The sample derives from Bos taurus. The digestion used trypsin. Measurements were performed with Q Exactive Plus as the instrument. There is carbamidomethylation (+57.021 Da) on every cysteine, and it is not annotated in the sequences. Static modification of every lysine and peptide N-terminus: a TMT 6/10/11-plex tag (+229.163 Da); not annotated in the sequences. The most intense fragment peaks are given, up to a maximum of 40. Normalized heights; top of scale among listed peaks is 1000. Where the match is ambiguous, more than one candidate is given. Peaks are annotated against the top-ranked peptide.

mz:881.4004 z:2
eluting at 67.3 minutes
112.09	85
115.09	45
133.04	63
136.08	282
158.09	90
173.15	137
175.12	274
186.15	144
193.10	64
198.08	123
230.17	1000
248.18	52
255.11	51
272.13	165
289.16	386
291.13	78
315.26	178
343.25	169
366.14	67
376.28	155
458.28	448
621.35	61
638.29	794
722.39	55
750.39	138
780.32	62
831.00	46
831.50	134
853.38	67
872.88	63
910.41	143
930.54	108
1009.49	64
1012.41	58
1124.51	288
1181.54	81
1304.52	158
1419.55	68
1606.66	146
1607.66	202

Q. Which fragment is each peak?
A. 175.12 -> y1+ +R, 289.16 -> y2+ +N, 638.29 -> y5+ +GYE, 1012.41 -> y8+ +CVD, 1304.52 -> y10+ +YE, 1419.55 -> y11+ +D, 343.25 -> b1+ +L, 458.28 -> b2+ +D, 621.35 -> b3+ +Y, 750.39 -> b4+ +E, 910.41 -> b5+ +C, 1009.49 -> b6+ +V, 1124.51 -> b7+ +D, 1181.54 -> b8+ +G, 158.09 -> y1-NH3+, 272.13 -> y2-NH3+, 315.26 -> a1+, 722.39 -> a4+, 872.88 -> parent-NH3++, 112.09 -> immonium R-NH3, 133.04 -> immonium C(cam), 136.08 -> immonium Y, 230.17 -> intact tag

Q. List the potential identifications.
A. LDYECVDGYENR
Est. probability: 0.99